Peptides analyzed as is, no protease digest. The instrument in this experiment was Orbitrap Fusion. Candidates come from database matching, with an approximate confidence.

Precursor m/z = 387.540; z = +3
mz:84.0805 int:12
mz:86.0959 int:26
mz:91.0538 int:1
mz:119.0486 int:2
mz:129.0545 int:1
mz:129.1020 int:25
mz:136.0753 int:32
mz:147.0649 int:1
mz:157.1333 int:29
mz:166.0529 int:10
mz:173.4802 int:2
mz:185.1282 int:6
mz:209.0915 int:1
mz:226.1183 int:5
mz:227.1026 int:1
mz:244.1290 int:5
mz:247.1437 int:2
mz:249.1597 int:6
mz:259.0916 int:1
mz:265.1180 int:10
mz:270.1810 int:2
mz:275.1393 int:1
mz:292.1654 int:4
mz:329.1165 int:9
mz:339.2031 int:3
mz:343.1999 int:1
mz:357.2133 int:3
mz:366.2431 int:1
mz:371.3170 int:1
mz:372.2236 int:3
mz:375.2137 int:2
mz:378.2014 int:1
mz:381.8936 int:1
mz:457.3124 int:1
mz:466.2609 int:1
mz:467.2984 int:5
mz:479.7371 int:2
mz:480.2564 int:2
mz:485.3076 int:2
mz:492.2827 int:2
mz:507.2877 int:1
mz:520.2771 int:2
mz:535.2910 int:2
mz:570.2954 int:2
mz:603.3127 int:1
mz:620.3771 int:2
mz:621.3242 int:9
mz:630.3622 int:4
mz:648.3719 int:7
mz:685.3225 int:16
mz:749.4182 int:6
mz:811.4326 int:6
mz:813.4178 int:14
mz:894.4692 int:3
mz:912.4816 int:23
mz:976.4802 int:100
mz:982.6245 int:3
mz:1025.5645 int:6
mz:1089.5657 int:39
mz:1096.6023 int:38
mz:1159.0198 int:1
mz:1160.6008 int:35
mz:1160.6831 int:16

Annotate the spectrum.
84.0805 is imm. K-NH3 | 86.0959 is imm. L/I | 136.0753 is imm. Y | 157.1333 is a(2)+ | 166.0529 is y(1)+ | 185.1282 is b(2)+ | 244.1290 is int KD | 265.1180 is y(2)-CH4SO+ | 292.1654 is int YK | 329.1165 is y(2)+ | 357.2133 is int DKI | 372.2236 is int KDK | 378.2014 is y(3)-CH4SO+ | 479.7371 is y(7)-H2O++ | 485.3076 is int KDKI | 520.2771 is int LYKD | 535.2910 is int YKDK | 570.2954 is y(4)+ | 621.3242 is y(5)-CH4SO+ | 685.3225 is y(5)+ | 749.4182 is y(6)-CH4SO+ | 813.4178 is y(6)+ | 912.4816 is y(7)-CH4SO+ | 976.4802 is y(7)+ | 1025.5645 is y(8)-CH4SO+ | 1089.5657 is y(8)+ | 1160.6008 is precursor+

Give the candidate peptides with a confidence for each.
  ALYKDKIYM(ox) (confident, 99%)

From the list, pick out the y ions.
y1, y2, y4, y5, y6, y7 and y8.

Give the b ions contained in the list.
b2.

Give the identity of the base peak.
Ion: y(7)+. m/z: 976.4802. Corresponds to the last 7 residues (YKDKIYM), charge 1+.